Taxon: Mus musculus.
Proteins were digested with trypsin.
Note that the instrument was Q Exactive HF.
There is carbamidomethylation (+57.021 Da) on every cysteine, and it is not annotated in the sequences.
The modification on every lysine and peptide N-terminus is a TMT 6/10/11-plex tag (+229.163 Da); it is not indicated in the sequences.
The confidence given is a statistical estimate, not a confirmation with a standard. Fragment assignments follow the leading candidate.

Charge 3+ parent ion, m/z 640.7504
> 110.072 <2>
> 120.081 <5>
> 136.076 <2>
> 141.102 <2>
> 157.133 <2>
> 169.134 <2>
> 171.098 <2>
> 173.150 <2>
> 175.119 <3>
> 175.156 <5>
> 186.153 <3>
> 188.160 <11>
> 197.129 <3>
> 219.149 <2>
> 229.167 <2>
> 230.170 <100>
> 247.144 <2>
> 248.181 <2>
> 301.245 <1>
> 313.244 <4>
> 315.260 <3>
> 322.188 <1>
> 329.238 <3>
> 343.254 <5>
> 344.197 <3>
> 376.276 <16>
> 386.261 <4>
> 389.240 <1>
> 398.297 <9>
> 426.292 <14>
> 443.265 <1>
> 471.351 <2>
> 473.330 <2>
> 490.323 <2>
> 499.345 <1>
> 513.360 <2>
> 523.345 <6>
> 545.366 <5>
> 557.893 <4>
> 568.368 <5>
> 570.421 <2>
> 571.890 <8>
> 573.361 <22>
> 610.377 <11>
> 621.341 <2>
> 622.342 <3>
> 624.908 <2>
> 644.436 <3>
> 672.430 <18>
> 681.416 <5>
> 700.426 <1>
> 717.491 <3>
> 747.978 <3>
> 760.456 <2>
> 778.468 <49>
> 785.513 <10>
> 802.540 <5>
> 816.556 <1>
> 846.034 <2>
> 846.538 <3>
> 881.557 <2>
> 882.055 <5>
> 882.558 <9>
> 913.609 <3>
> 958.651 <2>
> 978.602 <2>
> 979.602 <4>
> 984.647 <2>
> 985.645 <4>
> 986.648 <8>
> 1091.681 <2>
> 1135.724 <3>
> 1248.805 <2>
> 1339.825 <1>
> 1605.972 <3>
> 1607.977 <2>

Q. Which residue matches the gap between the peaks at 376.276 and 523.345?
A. Measured gap 147.069 versus residue mass 147.068: a match to phenylalanine (F).

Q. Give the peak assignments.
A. y1 +K 376.28, y2 +F 523.35, y3 +S 610.38, y4 +A 681.42, y5 +P 778.47, y6 +K 1135.72, y6++ 568.37, y7 +L 1248.81, y7++ 624.91, y9++ +FV 747.98, b2 +PV 426.29, b3 +F 573.36, b4 +V 672.43, b5 +L 785.51, b6++ +K 571.89, y5-H2O 760.46, a2 398.30, a3 545.37, a4 644.44, internal VF-CO 219.15, internal VF 247.14, internal LK 471.35, internal VLK 570.42, internal FVLK 717.49, imm F 120.08, intact tag 230.17

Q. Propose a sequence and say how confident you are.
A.
1. PVFVLKPASFK [high, 99%]